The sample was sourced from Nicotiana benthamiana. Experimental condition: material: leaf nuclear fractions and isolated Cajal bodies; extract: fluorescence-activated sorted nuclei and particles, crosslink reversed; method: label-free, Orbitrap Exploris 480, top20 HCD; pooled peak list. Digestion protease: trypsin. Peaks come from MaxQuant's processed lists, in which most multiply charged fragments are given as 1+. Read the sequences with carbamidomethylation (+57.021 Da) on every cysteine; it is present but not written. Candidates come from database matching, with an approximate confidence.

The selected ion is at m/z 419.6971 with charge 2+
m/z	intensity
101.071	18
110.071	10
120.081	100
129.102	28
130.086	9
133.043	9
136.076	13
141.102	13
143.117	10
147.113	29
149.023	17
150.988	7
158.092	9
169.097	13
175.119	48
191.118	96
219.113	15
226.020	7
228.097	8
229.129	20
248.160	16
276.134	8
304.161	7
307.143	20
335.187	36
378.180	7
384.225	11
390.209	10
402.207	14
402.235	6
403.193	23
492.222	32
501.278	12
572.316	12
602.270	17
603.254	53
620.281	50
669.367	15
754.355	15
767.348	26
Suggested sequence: AFQNACK
Reliability: very high, 99%
Modified residues: only the fixed ones
Error: -0.8 ppm
Bonds covered: 6 of 6
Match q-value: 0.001
Observed mass: 837.380 Da
Order taken from the database: none
Matched peaks: immonium Q (101.071), immonium F (120.081), y1-H2O (129.102), y1-NH3 (130.086), immonium C(cam) (133.043), y1 (147.113), a2 (191.118), b2 (219.113), int(FQ) (276.134), y2 (307.143), y3 (378.180), y4 (492.222), y5-NH3 (603.254), y5 (620.281), y6 (767.348)